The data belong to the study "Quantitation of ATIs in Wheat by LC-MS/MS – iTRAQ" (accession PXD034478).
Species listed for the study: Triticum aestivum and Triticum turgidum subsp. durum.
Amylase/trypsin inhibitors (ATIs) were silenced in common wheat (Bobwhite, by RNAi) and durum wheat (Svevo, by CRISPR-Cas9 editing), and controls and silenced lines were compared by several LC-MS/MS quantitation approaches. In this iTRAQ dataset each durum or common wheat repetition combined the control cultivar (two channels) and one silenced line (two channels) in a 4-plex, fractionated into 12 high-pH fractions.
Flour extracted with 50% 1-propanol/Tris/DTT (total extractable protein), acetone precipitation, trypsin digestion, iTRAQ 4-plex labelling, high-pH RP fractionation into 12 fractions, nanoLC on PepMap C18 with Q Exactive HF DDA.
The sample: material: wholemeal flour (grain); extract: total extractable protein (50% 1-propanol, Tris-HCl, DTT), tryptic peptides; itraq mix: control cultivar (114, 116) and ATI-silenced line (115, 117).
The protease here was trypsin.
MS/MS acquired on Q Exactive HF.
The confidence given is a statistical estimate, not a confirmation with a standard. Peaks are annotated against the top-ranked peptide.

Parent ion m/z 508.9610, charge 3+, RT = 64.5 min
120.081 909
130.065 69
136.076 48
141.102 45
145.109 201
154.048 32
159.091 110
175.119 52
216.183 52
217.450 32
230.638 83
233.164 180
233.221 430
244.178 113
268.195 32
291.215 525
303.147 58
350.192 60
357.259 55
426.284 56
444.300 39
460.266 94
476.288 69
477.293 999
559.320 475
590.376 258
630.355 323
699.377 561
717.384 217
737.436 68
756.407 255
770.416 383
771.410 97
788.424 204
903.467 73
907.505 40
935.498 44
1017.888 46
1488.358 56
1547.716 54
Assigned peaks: y2 at 477.293, imm F at 120.081, b6-18 at 699.377, y1 at 291.215, b4 at 559.320, b7-18 at 770.416, b5 at 630.355, y3 at 590.376, b6 at 717.384, b7 at 788.424, intact tag at 145.109, b1 at 244.178, imm W at 159.091, y2-17 at 460.266, y2-17^2+ at 230.638, y4 at 737.436, b3-18 at 426.284, b2 at 357.259, a1 at 216.183, b8 at 935.498, b3 at 444.300
Sequences that fit:
- [iTRAQ4plex]-VLSDASAFIWK[iTRAQ4plex] (99%)
Precursor error: +1.3 ppm; Intensity explained: 77%; Backbone bonds with an ion: 10 of 10; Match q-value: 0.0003; Measured neutral mass: 1523.861 Da; Order not shown by the fragments: none